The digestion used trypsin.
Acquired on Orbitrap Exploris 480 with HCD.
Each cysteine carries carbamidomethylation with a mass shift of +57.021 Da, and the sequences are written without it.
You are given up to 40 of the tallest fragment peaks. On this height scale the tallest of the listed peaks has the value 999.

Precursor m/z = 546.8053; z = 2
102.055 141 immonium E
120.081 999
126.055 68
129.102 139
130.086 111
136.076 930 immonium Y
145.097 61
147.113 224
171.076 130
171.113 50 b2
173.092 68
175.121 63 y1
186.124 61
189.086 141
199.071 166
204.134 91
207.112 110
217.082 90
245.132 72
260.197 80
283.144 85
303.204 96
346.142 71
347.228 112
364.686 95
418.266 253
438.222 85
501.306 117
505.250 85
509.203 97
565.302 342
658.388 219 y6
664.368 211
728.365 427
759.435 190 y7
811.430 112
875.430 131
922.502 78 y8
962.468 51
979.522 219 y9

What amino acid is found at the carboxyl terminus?
Arginine, R.

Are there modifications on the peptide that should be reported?
The answer is no.

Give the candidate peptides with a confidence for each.
IGYTGAIIER (prob. 99%)
Probably co-isolated: ESFYM[Oxidation]ASLK/2 at m/z 546.26, with y1 147.113, b2 217.082, y2 260.197, y3 347.228, y4 418.266, y5 565.302, y6 728.365, y7 875.430, y8 962.468